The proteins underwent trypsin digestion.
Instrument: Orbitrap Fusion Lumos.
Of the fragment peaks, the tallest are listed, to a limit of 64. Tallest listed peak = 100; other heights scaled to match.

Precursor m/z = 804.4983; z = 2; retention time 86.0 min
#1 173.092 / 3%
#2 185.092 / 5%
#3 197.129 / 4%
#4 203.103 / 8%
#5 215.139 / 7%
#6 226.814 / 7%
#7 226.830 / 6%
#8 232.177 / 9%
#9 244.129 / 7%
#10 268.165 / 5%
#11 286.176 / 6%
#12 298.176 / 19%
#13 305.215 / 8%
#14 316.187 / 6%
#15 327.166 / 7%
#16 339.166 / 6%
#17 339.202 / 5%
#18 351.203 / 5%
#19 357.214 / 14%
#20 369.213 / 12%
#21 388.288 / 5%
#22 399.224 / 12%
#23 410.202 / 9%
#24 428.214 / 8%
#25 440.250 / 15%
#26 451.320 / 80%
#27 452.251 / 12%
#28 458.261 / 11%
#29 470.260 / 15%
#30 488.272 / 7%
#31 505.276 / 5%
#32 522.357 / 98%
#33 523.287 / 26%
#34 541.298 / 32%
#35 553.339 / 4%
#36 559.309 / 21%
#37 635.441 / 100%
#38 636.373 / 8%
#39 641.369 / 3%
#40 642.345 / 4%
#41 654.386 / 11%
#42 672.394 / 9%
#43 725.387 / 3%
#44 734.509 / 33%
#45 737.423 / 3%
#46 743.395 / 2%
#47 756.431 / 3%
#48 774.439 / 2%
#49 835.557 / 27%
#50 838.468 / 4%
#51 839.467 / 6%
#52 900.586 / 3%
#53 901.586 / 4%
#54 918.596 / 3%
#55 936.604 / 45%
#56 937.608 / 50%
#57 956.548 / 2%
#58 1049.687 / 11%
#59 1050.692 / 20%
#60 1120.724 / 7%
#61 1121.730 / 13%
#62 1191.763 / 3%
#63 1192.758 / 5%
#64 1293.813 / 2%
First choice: TTLTAAITTVLAK(tmtpro)
Conf.: 0.99
Bond coverage: 11 of 12; Order not fixed by the main ion series: none
Assignments: 451.320 = y1; 522.357 = y2; 635.441 = y3; 734.509 = y4; 835.557 = y5; 936.604 = y6; 1049.687 = y7; 1120.724 = y8; 1191.763 = y9; 203.103 = b2; 316.187 = b3; 488.272 = b5; 559.309 = b6; 672.394 = b7; 918.596 = y6-H2O; 185.092 = b2-H2O; 298.176 = b3-H2O; 399.224 = b4-H2O; 470.260 = b5-H2O; 541.298 = b6-H2O; 654.386 = b7-H2O; 173.092 = int(TA); 197.129 = int(TL-H2O); 215.139 = int(TL); 244.129 = int(TAA); 268.165 = int(LTA-H2O); 286.176 = int(LTA); 357.214 = int(LTAA); 305.215 = tag ion; 937.608 = y6 M+1